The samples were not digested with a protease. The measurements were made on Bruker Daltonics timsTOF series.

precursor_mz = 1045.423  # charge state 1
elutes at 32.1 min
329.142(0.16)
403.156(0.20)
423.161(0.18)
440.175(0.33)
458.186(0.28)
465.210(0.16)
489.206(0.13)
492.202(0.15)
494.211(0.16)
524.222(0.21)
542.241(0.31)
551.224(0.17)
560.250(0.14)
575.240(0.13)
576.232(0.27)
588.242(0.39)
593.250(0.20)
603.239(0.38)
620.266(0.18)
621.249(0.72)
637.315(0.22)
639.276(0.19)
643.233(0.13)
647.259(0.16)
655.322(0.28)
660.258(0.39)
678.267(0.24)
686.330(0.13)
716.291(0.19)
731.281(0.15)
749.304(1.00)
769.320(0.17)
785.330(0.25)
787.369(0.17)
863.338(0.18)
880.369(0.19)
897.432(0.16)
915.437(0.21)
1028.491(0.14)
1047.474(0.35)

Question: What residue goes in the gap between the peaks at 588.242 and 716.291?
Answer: The interval measures 128.049 and matches glutamine (Q), residue mass 128.059.

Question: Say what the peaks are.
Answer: {"329.142": "int EAQ", "423.161": "int YGAM", "440.175": "b4-H2O", "458.186": "b4", "492.202": "int EAQY", "588.242": "y5", "593.250": "a5", "603.239": "b5-H2O", "621.249": "b5", "660.258": "b6-H2O", "678.267": "b6", "716.291": "y6", "731.281": "b7-H2O", "749.304": "b7", "863.338": "b8-NH3"}

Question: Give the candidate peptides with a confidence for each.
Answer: EEAQYGAMF
Estimated probability: 99%